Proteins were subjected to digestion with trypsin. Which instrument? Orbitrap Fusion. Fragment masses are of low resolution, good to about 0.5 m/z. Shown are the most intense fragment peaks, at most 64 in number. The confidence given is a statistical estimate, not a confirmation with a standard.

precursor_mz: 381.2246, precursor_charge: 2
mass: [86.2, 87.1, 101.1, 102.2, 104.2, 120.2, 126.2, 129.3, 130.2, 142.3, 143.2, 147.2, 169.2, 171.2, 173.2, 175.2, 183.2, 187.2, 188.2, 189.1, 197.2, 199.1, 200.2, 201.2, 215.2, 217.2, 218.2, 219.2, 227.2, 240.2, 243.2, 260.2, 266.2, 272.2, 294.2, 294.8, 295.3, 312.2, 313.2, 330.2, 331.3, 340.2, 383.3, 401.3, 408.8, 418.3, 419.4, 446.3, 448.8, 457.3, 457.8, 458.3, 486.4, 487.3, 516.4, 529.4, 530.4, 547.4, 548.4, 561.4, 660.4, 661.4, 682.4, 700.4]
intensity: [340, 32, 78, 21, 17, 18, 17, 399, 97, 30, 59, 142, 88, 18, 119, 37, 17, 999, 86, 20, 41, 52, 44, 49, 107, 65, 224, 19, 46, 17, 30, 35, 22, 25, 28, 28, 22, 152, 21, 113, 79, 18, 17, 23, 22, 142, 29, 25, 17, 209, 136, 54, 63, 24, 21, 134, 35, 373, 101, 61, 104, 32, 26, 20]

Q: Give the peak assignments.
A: a2+ 187.2; y1-H2O+ 129.3; y5+ 547.4; imm L/I 86.2; y2+ 218.2; y1+ 147.2; y4+ 418.3; y5-H2O+ 529.4; b2+ 215.2; y6+ 660.4; y5+ 13C 548.4; b2-H2O+ 197.2; y6+ 13C 661.4; y4+ 13C 419.4; y4-NH3+ 401.3; a5+ 516.4

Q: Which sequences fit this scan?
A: TLESLAK (high, 95%)

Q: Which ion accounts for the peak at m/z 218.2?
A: The identity of the m/z 218.2 peak is y2+: the last 2 residues (AK), charge 1+.

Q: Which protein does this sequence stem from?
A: Formyl transferase domain protein (Nmar_0223, A9A2Z1), residues 132 to 138; number of other genes with the same peptide: 1.

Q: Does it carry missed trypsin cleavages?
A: No site was missed.